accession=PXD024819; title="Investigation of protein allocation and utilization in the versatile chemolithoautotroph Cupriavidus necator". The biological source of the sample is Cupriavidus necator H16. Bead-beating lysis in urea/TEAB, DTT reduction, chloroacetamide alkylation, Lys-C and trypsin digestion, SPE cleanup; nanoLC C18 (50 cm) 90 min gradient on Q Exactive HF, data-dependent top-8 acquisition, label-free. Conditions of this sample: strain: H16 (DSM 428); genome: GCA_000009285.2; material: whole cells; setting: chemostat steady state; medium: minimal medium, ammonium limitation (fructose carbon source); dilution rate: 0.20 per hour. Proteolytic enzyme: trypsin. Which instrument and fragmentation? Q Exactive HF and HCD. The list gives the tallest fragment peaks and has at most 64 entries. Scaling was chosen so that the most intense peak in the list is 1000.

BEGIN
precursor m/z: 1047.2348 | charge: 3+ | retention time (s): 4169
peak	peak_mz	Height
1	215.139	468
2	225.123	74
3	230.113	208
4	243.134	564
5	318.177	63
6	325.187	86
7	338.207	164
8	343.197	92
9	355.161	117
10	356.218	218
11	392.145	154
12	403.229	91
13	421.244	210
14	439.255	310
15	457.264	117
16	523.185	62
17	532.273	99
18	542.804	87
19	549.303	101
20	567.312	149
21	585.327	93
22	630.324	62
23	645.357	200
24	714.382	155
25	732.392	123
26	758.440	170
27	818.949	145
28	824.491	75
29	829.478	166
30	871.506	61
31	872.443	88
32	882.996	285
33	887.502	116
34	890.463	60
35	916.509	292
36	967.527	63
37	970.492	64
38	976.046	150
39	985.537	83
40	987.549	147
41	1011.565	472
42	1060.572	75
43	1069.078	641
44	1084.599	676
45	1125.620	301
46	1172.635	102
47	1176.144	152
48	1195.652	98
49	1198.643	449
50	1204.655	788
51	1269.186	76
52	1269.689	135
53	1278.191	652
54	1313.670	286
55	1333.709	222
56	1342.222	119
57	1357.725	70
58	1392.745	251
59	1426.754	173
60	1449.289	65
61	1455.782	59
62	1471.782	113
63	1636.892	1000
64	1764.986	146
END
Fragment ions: 403.229: y_3 | 532.273: y_4 | 645.357: y_5 | 758.440: y_6 | 829.478: y_7 | 916.509: y_8 | 987.549: y_9 | 1084.599: y_10 | 542.804: y_10++ | 1198.643: y_11 | 1313.670: y_12 | 1426.754: y_13 | 1636.892: y_15 | 818.949: y_15++ | 1764.986: y_16 | 882.996: y_16++ | 976.046: y_18++ | 1011.565: y_19++ | 1069.078: y_20++ | 1125.620: y_21++ | 1176.144: y_22++ | 1204.655: y_23++ | 1278.191: y_24++ | 1342.222: y_25++ | 1392.745: y_26++ | 1449.289: y_27++ | 243.134: b_2 | 356.218: b_3 | 457.264: b_4 | 585.327: b_5 | 732.392: b_6 | 890.463: b_8 | 967.527: y_18-NH3++ | 1060.572: y_20-NH3++ | 1195.652: y_23-H2O++ | 1269.186: y_24-H2O++ | 1333.709: y_25-NH3++ | 225.123: b_2-H2O | 338.207: b_3-H2O | 439.255: b_4-H2O | 567.312: b_5-H2O | 714.382: b_6-H2O | 872.443: b_8-H2O | 985.537: b_9-H2O | 215.139: a_2 | 230.113: internal TQ | 325.187: internal LTQ-H2O | 343.197: internal LTQ | 1269.689: y_24-H2O++ M+1
Interpretation: ELLTQFGTLN[Deamidated]ASVKPLLDNPASAILEIDR
Match probability: 0.99
Next best: none close
Calculated mass: 3138.6812 Da | Precursor mass error: +0.4 ppm | Explained intensity: 89% | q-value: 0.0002 | Observed mass: 3138.683 Da